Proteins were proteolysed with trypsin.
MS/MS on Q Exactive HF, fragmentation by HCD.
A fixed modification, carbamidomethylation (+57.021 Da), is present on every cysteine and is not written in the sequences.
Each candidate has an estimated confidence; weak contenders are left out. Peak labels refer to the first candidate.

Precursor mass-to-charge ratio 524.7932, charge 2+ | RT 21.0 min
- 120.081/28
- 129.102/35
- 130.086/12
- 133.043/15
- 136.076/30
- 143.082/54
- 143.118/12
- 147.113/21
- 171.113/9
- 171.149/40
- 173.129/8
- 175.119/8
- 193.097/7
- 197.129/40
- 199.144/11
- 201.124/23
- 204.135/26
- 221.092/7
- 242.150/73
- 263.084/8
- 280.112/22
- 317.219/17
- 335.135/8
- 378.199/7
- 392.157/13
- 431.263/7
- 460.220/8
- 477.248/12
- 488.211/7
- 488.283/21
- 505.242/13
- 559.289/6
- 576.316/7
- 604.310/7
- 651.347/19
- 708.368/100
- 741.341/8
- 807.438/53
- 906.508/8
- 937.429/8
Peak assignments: 708.368 = y7 | 242.150 = b3 | 143.082 = b2 | 807.438 = y8 | 171.149 = internal VV-CO | 129.102 = y1-H2O | 136.076 = immonium Y | 204.135 = y2 | 147.113 = y1 | 488.283 = y5 | 651.347 = y6 | 317.219 = y3 | 392.157 = internal GYGN | 130.086 = y1-NH3 | 143.118 = internal AV-CO | 199.144 = internal VV | 171.113 = internal AV | 335.135 = internal YGN | 906.508 = y9 | 221.092 = internal GY | 193.097 = internal GY-CO | 431.263 = y4
Sequence: AAVVGYGNIGK
Probability correct: 0.99
Other contenders: none found
Modifications: none; Formula: C47H77N13O14; Matched intensity: 71%; Observed mass: 1047.572 Da; Order taken from the database: none